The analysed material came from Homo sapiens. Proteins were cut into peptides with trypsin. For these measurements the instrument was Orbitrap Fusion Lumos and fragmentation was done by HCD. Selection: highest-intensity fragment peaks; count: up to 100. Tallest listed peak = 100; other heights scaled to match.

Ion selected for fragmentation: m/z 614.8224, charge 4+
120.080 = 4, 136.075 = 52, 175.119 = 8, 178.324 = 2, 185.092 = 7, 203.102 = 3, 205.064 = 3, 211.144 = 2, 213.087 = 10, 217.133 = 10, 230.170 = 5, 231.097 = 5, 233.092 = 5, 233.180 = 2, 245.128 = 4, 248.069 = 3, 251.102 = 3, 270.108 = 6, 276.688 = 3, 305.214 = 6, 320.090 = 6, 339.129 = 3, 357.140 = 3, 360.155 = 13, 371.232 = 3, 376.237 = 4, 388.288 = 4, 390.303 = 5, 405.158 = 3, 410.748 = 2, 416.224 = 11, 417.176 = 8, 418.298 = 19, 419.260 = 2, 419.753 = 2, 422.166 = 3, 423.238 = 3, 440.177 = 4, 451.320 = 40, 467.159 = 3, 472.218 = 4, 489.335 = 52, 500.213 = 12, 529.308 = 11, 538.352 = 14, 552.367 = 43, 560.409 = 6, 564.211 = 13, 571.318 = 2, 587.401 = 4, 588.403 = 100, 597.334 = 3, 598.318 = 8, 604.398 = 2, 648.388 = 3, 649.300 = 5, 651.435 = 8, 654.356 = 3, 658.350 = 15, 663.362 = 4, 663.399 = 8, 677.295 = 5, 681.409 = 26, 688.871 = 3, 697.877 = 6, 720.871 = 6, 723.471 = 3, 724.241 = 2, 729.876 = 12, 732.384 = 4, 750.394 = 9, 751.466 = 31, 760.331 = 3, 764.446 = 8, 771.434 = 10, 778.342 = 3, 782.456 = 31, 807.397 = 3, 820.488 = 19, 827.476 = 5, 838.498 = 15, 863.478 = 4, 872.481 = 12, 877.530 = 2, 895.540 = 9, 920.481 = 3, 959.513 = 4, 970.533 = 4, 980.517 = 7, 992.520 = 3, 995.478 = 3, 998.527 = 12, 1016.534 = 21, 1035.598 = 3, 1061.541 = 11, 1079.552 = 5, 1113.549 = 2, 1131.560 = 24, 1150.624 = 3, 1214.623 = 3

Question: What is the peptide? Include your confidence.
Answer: {"[+304.2071]-IAVYSC[+57.0215]PFDGM[+15.9949]ITETK[+304.2071]": "99%"}

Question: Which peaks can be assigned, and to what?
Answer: b3 at 588.403, b2 at 489.335, imm. Y at 136.075, y2 at 552.367, y1 at 451.320, b4 at 751.466, y4 at 782.456, y3 at 681.409, b1 at 418.298, b5-H2O at 820.488, b5 at 838.498, PFDGM[+15.9949] internal at 564.211, PFD internal at 360.155, y10²⁺ at 729.876, b6 at 998.527, TE-H2O internal at 213.087, PF-CO internal at 217.133, y5 at 895.540, y4-H2O at 764.446, y3-H2O at 663.399, PFDG internal at 417.176, b6-H2O at 980.517, a3 at 560.409, y10-H2O²⁺ at 720.871, whole tag at 305.214, y10-CH4SO²⁺ at 697.877, DGM[+15.9949] internal at 320.090, PFDGM[+15.9949]I internal at 677.295, a1 at 390.303, TE internal at 231.097, YS-H2O internal at 233.092, imm. F at 120.080, a6 at 970.533, PF internal at 245.128, a4 at 723.471, TE-CO internal at 203.102, YS internal at 251.102, y8-CH4SO at 1150.624, SC[+57.0215] internal at 248.069, y7-CH4SO at 1035.598, y2²⁺ at 276.688, C[+57.0215]PF internal at 405.158, GM[+15.9949] internal at 205.064, FDGM[+15.9949] internal at 467.159, y8 at 1214.623, y5-H2O at 877.530

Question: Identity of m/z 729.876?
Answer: The ion at m/z 729.876 is y10²⁺, corresponding to the last 10 residues (PFDGMITETK), charge 2+.

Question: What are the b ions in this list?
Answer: b1, b2, b3, b4, b5 and b6.